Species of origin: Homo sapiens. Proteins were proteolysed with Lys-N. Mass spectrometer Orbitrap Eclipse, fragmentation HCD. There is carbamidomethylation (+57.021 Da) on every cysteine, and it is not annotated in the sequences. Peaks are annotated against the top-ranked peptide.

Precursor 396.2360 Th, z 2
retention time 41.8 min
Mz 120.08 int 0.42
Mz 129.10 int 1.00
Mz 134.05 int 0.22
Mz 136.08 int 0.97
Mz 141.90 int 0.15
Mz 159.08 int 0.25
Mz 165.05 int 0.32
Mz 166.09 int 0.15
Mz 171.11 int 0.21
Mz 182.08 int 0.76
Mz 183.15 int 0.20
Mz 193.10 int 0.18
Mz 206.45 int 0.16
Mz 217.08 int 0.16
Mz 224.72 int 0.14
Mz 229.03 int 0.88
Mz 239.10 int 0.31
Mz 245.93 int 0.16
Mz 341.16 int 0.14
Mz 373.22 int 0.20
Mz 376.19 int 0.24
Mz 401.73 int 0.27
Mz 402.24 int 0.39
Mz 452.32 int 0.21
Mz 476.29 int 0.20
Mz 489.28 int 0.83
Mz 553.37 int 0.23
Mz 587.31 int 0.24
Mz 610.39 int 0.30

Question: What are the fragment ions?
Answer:
imm Y: 136.08
y1: 182.08
y2: 239.10
b6: 610.39
b5: 553.37
b4: 452.32

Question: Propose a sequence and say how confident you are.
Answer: KPIITGY
Confidence: 0.90

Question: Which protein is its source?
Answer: Cell adhesion molecule 3 (CADM3, Q8N126), residues 132 to 138.

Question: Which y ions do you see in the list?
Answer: y1 and y2.